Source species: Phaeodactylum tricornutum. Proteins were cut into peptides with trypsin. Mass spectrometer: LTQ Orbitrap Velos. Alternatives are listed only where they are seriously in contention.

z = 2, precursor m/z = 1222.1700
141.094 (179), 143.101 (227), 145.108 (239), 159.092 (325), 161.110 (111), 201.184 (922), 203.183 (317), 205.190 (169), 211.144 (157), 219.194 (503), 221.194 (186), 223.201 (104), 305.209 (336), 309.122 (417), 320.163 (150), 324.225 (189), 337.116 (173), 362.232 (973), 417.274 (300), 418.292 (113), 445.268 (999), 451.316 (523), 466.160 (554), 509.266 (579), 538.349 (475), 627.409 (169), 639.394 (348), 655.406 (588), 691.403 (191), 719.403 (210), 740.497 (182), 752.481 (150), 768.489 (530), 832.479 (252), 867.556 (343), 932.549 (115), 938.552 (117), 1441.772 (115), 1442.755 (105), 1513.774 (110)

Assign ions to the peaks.
451.32	y1 +K[+304.2054]
538.35	y2 +S
639.39	y3 +T
752.48	y4 +L
938.55	y5 +W
362.23	b1 +[+304.2054]-G
509.27	b2 +M[+15.9949]
719.40	b4 +PL
832.48	b5 +L
445.27	b2-CH4SO
655.41	b4-CH4SO
768.49	b5-CH4SO
867.56	b6-CH4SO
1441.77	b12-CH4SO
691.40	a4
324.23	internal-PLL
159.09	immonium W
305.21	whole tag

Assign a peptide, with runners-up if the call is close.
- [+304.2054]-GM[+15.9949]PLLVSATGEEWLTSK[+304.2054], 99%

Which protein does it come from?
Uncharacterized protein (PHATRDRAFT_12174, B7FXP2), residues 461 to 477.

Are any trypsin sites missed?
Missed cleavages: none.